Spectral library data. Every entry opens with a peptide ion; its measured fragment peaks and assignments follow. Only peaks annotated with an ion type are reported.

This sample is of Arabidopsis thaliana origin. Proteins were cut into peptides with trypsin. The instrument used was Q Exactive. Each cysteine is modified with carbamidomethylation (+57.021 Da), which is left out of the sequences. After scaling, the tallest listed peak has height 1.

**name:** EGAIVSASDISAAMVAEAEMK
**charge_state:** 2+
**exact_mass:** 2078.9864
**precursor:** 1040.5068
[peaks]
353.186 : 0.038 b4-H2O / 371.191 : 0.079 b4 / 470.263 : 0.025 b5 / 478.238 : 0.063 y4 / 607.281 : 0.038 y5
610.323 : 0.021 b7-H2O / 678.316 : 0.135 y6 / 777.385 : 0.034 y7 / 830.390 : 0.031 b9 / 908.420 : 0.098 y8
979.462 : 0.113 y9 / 1050.502 : 0.084 y10 / 1137.534 : 0.275 y11 / 1250.619 : 0.164 y12 / 1365.643 : 0.127 y13
1452.678 : 0.333 y14 / 1523.711 : 0.292 y15 / 1610.745 : 1.000 y16 / 1709.817 : 0.386 y17
END
Certainty: 0.99

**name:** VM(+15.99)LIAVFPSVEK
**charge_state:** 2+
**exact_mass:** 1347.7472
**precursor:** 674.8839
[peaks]
706.381 : 0.481 y6 / 805.448 : 0.299 y7 / 876.485 : 1.000 y8 / 989.568 : 0.582 y9 / 1102.653 : 0.841 y10
END
Certainty: 0.99

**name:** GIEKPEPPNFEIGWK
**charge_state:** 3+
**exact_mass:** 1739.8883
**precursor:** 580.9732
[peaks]
333.186 : 0.193 y2 / 390.213 : 0.297 y3 / 484.241 : 0.203 internal EKPE / 488.218 : 0.093 internal PNFE / 503.302 : 0.331 y4
535.775 : 0.161 y9-NH3++ / 544.288 : 0.716 y9++ / 632.335 : 0.247 y5 / 654.349 : 1.000 b6 / 751.396 : 0.203 b7
779.408 : 0.437 y6 / 893.452 : 0.479 y7 / 962.499 : 0.207 b9 / 973.483 : 0.241 y8-NH3 / 990.506 : 0.688 y8
1087.560 : 0.573 y9
END
Certainty: 0.99